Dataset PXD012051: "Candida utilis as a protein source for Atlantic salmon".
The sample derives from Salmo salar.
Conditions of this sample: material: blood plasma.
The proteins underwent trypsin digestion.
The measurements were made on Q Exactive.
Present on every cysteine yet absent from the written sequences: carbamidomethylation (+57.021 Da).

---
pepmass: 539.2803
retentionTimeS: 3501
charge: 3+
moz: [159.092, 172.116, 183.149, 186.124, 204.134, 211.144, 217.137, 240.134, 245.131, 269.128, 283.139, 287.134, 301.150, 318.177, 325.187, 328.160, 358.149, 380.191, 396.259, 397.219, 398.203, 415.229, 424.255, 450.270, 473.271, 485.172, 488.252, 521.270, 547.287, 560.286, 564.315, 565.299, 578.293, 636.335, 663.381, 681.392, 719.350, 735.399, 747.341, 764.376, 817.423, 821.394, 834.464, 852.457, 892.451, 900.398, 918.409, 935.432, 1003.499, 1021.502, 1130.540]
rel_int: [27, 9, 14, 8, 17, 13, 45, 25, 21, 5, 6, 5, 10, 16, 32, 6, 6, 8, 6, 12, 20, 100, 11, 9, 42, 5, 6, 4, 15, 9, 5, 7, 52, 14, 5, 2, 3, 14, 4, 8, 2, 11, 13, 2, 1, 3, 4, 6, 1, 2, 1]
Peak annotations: y(2) at 204.134, y(3) at 318.177, y(4) at 415.229, y(5) at 578.293, y(6) at 764.376, y(7) at 821.394, y(8) at 935.432, b(6) at 681.392, b(8) at 852.457, y(2)-H2O at 186.124, y(3)-NH3 at 301.150, y(4)-H2O at 397.219, y(4)-NH3 at 398.203, y(6)-NH3 at 747.341, y(8)-NH3 at 918.409, b(2)-H2O at 240.134, b(4)-H2O at 450.270, b(5)-H2O at 564.315, b(5)-NH3 at 565.299, b(6)-H2O at 663.381, b(9)-NH3 at 1021.502, internal PL-CO at 183.149, internal PL at 211.144, internal PLN at 325.187, internal NVN at 328.160, internal NGW at 358.149, internal PLNV at 424.255, immonium W at 159.092
Match: EKPLNVNGWYPNGK, 0.99
Calculated mass: 1614.8154 Da
Mass error: +2.2 ppm
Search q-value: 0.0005
Residues the ladder does not order: E1-V6, G13-K14